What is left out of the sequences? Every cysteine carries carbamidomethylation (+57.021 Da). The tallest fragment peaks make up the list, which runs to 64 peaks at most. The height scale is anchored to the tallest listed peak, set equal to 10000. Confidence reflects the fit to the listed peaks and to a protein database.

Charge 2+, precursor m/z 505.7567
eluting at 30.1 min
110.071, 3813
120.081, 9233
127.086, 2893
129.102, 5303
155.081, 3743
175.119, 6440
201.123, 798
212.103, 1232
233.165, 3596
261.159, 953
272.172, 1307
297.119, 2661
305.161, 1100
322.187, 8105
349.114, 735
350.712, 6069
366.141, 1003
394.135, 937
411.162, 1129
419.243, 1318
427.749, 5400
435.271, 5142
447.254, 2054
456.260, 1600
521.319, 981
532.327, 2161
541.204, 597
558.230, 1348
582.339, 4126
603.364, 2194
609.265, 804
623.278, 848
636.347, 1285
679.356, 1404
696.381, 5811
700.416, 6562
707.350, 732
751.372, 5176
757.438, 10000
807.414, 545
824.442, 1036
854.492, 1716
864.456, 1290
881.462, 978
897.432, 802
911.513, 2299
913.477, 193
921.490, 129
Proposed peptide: EGQNFIFR
Estimated confidence: near certain
Lower-ranked matches: none found
Mods: none | Elemental formula: C46H67N13O13 | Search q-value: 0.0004 | Protein match: E3 ubiquitin-protein ligase HECTD1 (HECTD1, Q9ULT8) | Observed mass: 1009.499 Da | Order not fixed by the main ion series: none
Matched peaks: Imm-F (120.081) | y1+ (175.119) | b3-H2O+ (297.119) | y2-NH3+ (305.161) | y2+ (322.187) | b4-H2O+ (411.162) | y3+ (435.271) | b5-H2O+ (558.230) | y4+ (582.339) | y5-NH3+ (679.356) | y5+ (696.381) | y6-NH3+ (807.414) | y6+ (824.442) | y7+ (881.462)

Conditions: Sample origin: Homo sapiens. TurboID streptavidin pull-down gel bands; reduction, alkylation, in-gel trypsin digestion. Protease for the digest: trypsin. Note that fragmentation was by HCD.